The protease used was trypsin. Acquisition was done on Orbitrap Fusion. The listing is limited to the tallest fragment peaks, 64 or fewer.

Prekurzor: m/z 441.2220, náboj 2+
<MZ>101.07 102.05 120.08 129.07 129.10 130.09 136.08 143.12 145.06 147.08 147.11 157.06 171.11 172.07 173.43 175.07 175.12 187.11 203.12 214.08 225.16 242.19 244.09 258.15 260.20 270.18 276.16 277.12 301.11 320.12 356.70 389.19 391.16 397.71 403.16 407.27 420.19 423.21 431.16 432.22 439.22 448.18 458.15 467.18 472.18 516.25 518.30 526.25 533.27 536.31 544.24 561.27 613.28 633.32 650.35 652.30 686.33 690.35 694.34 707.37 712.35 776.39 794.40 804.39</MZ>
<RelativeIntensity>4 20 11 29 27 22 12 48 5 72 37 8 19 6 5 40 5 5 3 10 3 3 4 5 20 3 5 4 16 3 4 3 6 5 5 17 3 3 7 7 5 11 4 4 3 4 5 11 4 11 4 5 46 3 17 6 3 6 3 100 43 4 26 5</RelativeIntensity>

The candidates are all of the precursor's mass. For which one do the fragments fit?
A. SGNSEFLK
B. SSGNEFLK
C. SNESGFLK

B
A count of matched b and y ions gives 7 for A, 9 for B and 5 for C.

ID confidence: near certain
Peaks accounted for: {"147.11": "y1", "260.20": "y2", "407.27": "y3", "536.31": "y4", "650.35": "y5", "707.37": "y6", "794.40": "y7", "397.71": "y7 2+", "175.07": "b2", "129.10": "y1-H2O", "130.09": "y1-NH3", "242.19": "y2-H2O", "518.30": "y4-H2O", "633.32": "y5-NH3", "690.35": "y6-NH3", "776.39": "y7-H2O", "389.19": "y7-NH3 2+", "157.06": "b2-H2O", "214.08": "b3-H2O", "458.15": "b5-NH3", "147.08": "a2", "432.22": "parent-H2O 2+", "145.06": "int SG", "172.07": "int GN", "244.09": "int NE", "277.12": "int EF", "301.11": "int GNE", "391.16": "int NEF", "448.18": "int GNEF", "102.05": "imm. E", "120.08": "imm. F"}
Apparently also in the isolation window: GLVSSYEK/2 at m/z 441.73, with b2 171.11, b3 270.18, y2 276.16, y3 439.22, y4 526.25, y5 613.28, y6 712.35